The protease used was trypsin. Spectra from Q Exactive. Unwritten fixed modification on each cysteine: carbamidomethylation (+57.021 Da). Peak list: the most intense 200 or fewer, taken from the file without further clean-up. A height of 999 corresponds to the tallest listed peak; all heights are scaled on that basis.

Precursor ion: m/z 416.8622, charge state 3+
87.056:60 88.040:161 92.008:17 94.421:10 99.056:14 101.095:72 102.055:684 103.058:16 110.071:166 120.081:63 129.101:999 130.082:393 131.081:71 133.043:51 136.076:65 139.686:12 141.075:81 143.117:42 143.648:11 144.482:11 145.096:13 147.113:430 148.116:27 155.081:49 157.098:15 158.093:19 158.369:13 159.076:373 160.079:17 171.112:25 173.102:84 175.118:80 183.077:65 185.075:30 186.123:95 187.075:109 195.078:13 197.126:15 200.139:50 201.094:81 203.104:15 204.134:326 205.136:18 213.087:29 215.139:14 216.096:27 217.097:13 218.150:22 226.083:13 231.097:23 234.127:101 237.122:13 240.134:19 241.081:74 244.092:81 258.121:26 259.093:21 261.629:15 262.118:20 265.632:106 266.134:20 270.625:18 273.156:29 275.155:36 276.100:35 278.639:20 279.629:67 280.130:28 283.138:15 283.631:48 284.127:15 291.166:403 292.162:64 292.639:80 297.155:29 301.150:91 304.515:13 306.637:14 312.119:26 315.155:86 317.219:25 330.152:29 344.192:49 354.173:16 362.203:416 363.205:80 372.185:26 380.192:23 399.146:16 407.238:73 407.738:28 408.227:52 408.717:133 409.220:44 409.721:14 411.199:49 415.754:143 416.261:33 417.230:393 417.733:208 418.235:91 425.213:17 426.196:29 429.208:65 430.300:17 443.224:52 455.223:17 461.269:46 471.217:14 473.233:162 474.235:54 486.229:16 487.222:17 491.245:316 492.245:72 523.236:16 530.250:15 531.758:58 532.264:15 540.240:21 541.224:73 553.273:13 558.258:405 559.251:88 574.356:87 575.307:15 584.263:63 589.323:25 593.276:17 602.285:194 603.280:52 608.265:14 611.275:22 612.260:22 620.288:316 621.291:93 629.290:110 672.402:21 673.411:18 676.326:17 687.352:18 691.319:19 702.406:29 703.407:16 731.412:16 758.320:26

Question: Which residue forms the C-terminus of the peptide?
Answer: Lysine (K).

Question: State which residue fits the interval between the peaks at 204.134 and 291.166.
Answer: The peaks are 87.032 apart, matching serine (S) with residue mass 87.032.

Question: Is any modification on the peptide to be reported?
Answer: No, none.

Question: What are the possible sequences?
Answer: DAKNEAEEASGK (prob. 0.99)

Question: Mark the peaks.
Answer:
ion	m/z
Imm-N	87.06
a1	88.04
Imm-E	102.06
Imm-E iso1	103.06
y1-H2O	129.10
y1	147.11
y1 iso1	148.12
a2	159.08
a2 iso1	160.08
y2-H2O	186.12
internal AK	200.14
y2	204.13
y2 iso1	205.14
internal ASG	216.10
internal NE-H2O	226.08
internal EE-CO	231.10
y5-H2O++	237.12
internal EE-H2O	241.08
internal NE	244.09
internal EE	259.09
b5-H2O++	270.63
y3-H2O	273.16
b5++	279.63
b5++ iso1	280.13
y3	291.17
b3-H2O	297.16
b6-NH3++	306.64
y4-H2O	344.19
y4	362.20
y4 iso1	363.21
internal KNE	372.19
b4-H2O	411.20
b4	429.21
internal AKNE	443.22
y5-H2O	473.23
y5-H2O iso1	474.24
y5	491.25
y5 iso1	492.25
y10++	531.76
y10++ iso1	532.26
b5-H2O	540.24
b5-NH3	541.22
b6-H2O	611.28
b6-NH3	612.26
y6	620.29
y6 iso1	621.29
b6	629.29
y7	691.32

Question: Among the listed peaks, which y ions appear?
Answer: y1, y2, y3, y4, y5, y6, y7 and y10.

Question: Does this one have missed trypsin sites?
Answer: 1, after K3.

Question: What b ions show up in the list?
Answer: b4, b5 and b6.